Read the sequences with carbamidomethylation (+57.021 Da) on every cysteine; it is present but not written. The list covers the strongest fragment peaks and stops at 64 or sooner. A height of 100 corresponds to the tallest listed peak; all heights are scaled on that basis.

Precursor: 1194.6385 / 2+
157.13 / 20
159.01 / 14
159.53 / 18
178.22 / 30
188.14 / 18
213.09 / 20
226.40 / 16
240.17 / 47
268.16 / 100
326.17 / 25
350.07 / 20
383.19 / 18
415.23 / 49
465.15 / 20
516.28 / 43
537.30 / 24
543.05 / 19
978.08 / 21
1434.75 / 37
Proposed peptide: (+26.02)-IQFTPDLLPADVIGTMIYNIK
Assignment confidence: 40%
Precursor neutral mass: 2387.262 Da
Ions assigned: 213.09 internal PD, 240.17 a2, 268.16 b2, 326.17 internal PDL, 383.19 internal PADV, 415.23 b3, 516.28 b4, 537.30 y4, 1434.75 y13

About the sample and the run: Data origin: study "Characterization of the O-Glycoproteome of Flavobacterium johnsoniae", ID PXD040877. Biological source: Flavobacterium johnsoniae UW101. Sample conditions: strain: UW101; material: soluble fraction; extract: SDS-PAGE gel bands, trypsin digest. Cleavage enzyme: trypsin. Instrument used: Orbitrap Fusion Lumos.